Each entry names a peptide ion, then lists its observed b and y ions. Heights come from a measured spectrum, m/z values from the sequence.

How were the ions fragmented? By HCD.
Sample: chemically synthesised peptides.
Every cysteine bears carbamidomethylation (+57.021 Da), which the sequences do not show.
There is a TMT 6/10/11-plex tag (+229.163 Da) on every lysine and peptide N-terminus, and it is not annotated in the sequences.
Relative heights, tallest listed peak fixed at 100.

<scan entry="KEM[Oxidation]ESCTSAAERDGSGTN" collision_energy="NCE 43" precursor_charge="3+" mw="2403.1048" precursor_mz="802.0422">
<mz_array>133.061 234.108 294.218 358.739 432.257 496.778 540.294 587.428 620.309 706.311 714.349 716.471 749.868 785.386 835.354 906.391 977.428 1064.460 1165.508 1325.539 1412.571</mz_array>
<intensity_array>42 12 20 100 6 12 6 21 11 24 12 9 10 12 10 17 22 32 19 11 11</intensity_array>
<annotation>"y1" "y2" "b1^2+" "b2^2+" "b3^2+" "b4^2+" "b5^2+" "b1" "b6^2+" "y7" "b8^2+" "b2" "b9^2+" "b10^2+" "y8" "y9" "y10" "y11" "y12" "y13" "y14"</annotation>
</scan>

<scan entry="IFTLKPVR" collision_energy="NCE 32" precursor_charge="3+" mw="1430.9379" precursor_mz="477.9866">
<mz_array>175.119 343.254 364.753 371.240 421.295 471.819 490.323 531.360 545.353 579.886 591.370 629.420 704.454 728.498 841.582 942.630 1089.698</mz_array>
<intensity_array>49 14 2 11 3 5 5 100 34 4 10 51 4 2 1 3 3</intensity_array>
<annotation>"y1" "b1" "y4^2+" "y3" "y5^2+" "y6^2+" "b2" "b5^2+" "y7^2+" "b6^2+" "b3" "b7^2+" "b4" "y4" "y5" "y6" "y7"</annotation>
</scan>

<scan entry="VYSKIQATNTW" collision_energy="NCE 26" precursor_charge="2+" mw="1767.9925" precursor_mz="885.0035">
<mz_array>306.145 329.239 420.188 492.302 521.235 525.342 579.334 589.371 592.273 624.889 675.413 720.331 732.435 782.959 833.415 936.592 1049.676 1177.734 1190.673 1248.772 1277.705 1349.819 1440.768 1463.862</mz_array>
<intensity_array>4 12 1 4 1 6 2 19 2 22 23 4 50 100 1 6 10 9 3 6 5 3 14 3</intensity_array>
<annotation>"y2" "b1" "y3" "b2" "y4" "b5^2+" "b3" "b6^2+" "y5" "b7^2+" "b8^2+" "y6" "b9^2+" "b10^2+" "y7" "b4" "b5" "b6" "y8" "b7" "y9" "b8" "y10" "b9"</annotation>
</scan>

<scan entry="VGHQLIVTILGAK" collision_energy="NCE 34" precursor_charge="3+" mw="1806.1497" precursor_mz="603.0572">
<mz_array>262.163 326.192 376.276 382.734 439.276 447.313 488.811 504.334 539.335 617.418 651.378 730.502 764.462 831.550 877.546 930.619 976.614 1043.703</mz_array>
<intensity_array>1 63 47 99 67 21 24 100 21 57 8 14 9 20 5 13 5 3</intensity_array>
<annotation>"b3^2+" "b4^2+" "y1" "b5^2+" "b6^2+" "y2" "b7^2+" "y3" "b8^2+" "y4" "b4" "y5" "b5" "y6" "b6" "y7" "b7" "y8"</annotation>
</scan>

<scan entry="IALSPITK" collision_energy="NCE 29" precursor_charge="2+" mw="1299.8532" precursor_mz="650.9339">
<mz_array>343.254 376.276 414.291 477.323 527.375 614.407 687.460 774.492 824.544 887.576 925.592 958.613</mz_array>
<intensity_array>71 19 45 20 64 97 100 74 5 32 10 77</intensity_array>
<annotation>"b1" "y1" "b2" "y2" "b3" "b4" "y4" "y5" "b6" "y6" "b7" "y7"</annotation>
</scan>

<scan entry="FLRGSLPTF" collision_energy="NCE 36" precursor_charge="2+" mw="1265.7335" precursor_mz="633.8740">
<mz_array>166.086 267.134 364.187 377.239 395.742 452.284 500.811 551.335 646.424 790.477 890.509 903.561 1101.662</mz_array>
<intensity_array>49 57 100 24 41 51 80 71 14 33 29 75 14</intensity_array>
<annotation>"y1" "y2" "y3" "b1" "b5^2+" "b6^2+" "b7^2+" "b8^2+" "b3" "b5" "y8" "b6" "b8"</annotation>
</scan>

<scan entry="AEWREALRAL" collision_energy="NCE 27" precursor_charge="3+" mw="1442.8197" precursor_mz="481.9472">
<mz_array>132.102 203.139 301.207 359.240 386.719 430.250 451.240 472.324 486.759 507.796 543.361 616.329 672.404</mz_array>
<intensity_array>4 2 2 2 8 55 5 4 2 100 3 2 7</intensity_array>
<annotation>"y1" "y2" "b1" "y3" "b4^2+" "b2" "b5^2+" "y4" "b6^2+" "y8^2+" "y5" "b3" "y6"</annotation>
</scan>

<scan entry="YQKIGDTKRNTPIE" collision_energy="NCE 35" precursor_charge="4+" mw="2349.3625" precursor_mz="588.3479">
<mz_array>148.060 358.197 439.779 541.334 582.345 594.351 653.386</mz_array>
<intensity_array>10 20 10 10 100 90 10</intensity_array>
<annotation>"y1" "y3" "b3^2+" "b8^3+" "b6^2+" "y8^2+" "y13^3+"</annotation>
</scan>

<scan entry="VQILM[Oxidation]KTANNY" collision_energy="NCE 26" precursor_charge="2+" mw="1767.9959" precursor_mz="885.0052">
<mz_array>329.239 410.167 457.297 570.381 582.252 594.383 644.907 680.425 683.465 720.890 737.447 794.468 830.501 939.510 1086.545 1187.759 1199.629 1312.713 1440.772</mz_array>
<intensity_array>68 4 43 48 3 18 34 52 46 8 63 100 35 28 23 5 32 15 48</intensity_array>
<annotation>"b1" "y3" "b2" "b3" "y5" "b6^2+" "b7^2+" "b8^2+" "b4" "y10^2+" "b9^2+" "b10^2+" "b5" "y6" "y7" "b6" "y8" "y9" "y10"</annotation>
</scan>

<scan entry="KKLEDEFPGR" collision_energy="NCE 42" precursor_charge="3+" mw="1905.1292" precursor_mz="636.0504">
<mz_array>175.119 232.140 294.218 329.193 472.847 476.262 529.389 587.428 593.910 605.304 651.423 660.361 715.945 720.331 789.479 838.005 849.374 866.516 962.458 1319.716</mz_array>
<intensity_array>64 3 1 41 9 64 8 12 11 97 100 4 45 19 13 2 7 20 9 4</intensity_array>
<annotation>"y1" "y2" "b1^2+" "y3" "b2^2+" "y4" "b3^2+" "b1" "b4^2+" "y5" "b5^2+" "y9^2+" "b6^2+" "y6" "b7^2+" "b8^2+" "y7" "b9^2+" "y8" "y9"</annotation>
</scan>

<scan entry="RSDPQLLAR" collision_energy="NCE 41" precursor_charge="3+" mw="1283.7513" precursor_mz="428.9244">
<mz_array>175.119 193.639 236.666 237.155 246.156 294.669 343.195 359.240 386.271 407.224 463.766 472.324 588.330 600.383 685.383 697.436 813.442</mz_array>
<intensity_array>26 21 3 12 8 100 1 9 2 13 2 11 7 4 1 31 3</intensity_array>
<annotation>"y1" "b1^2+" "y4^2+" "b2^2+" "y2" "b3^2+" "b4^2+" "y3" "b1" "b5^2+" "b6^2+" "y4" "b3" "y5" "b4" "y6" "b5"</annotation>
</scan>

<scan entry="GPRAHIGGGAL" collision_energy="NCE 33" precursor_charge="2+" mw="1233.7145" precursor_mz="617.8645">
<mz_array>132.102 203.139 287.192 374.203 374.724 431.266 459.777 487.287 488.288 516.799 540.346 552.317 611.383 624.346 695.383 748.442 861.526 948.537</mz_array>
<intensity_array>4 3 8 6 17 37 24 8 18 47 5 100 4 5 3 11 4 5</intensity_array>
<annotation>"y1" "y2" "b1" "y5" "b5^2+" "b6^2+" "b7^2+" "y6" "b8^2+" "b9^2+" "b3" "b10^2+" "b4" "y7" "y8" "b5" "b6" "y10"</annotation>
</scan>

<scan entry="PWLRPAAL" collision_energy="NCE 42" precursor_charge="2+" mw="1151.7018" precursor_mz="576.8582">
<mz_array>132.102 203.139 274.176 327.223 371.229 391.747 440.274 475.792 511.311 513.302 527.330 626.386 640.414 782.487 826.493</mz_array>
<intensity_array>29 22 4 4 35 47 9 10 18 100 20 60 18 4 24</intensity_array>
<annotation>"y1" "y2" "y3" "b1" "y4" "b4^2+" "b5^2+" "b6^2+" "b7^2+" "b2" "y5" "b3" "y6" "b4" "y7"</annotation>
</scan>

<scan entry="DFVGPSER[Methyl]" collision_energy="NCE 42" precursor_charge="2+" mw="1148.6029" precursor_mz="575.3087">
<mz_array>189.135 318.177 345.197 405.209 492.266 502.262 559.283 591.334 648.355 658.352 805.420 832.440</mz_array>
<intensity_array>100 6 79 1 53 8 20 28 35 6 23 4</intensity_array>
<annotation>"y1" "y2" "b1" "y3" "b2" "y4" "y5" "b3" "b4" "y6" "y7" "b6"</annotation>
</scan>